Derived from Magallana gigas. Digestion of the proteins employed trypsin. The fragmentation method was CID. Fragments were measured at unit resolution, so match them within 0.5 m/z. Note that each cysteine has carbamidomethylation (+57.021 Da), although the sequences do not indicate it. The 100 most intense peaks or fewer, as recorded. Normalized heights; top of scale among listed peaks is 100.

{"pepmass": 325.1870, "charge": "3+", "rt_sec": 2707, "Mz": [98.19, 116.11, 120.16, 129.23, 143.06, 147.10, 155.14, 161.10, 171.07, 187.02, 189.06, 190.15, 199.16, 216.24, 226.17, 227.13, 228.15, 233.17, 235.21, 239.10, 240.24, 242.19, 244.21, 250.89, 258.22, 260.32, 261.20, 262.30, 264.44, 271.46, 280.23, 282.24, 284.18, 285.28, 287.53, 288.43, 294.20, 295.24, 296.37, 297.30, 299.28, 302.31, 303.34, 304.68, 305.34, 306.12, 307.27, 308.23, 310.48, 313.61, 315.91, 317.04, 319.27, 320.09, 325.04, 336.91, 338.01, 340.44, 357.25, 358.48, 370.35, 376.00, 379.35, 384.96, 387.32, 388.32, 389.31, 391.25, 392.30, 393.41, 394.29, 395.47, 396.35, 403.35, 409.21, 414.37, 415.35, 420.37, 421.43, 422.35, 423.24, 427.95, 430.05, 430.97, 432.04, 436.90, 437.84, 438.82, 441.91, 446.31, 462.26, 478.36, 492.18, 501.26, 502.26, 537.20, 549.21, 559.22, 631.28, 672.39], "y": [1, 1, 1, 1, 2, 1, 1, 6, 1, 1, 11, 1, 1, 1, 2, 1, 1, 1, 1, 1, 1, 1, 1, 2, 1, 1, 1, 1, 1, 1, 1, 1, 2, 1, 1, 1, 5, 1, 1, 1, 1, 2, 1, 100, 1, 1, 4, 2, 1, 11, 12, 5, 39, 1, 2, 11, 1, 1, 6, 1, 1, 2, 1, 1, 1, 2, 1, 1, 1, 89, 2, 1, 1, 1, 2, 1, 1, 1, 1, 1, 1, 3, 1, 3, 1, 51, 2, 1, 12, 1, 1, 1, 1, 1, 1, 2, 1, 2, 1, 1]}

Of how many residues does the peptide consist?
It contains 8 residues.

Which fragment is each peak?
m/z 294.20: y2 +FK
m/z 559.22: y4 +QH
m/z 336.91: y5^2 +L
m/z 393.41: y6^2 +L
m/z 436.90: y7^2 +S
m/z 189.06: b2 +TS
m/z 284.18: b3-18
m/z 161.10: a2
m/z 319.27: precursor-18^3

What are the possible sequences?
1. TSLLQHFK - very strong, 99%

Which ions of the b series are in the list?
b2.

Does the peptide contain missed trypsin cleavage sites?
None.

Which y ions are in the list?
y2, y4, y5, y6 and y7.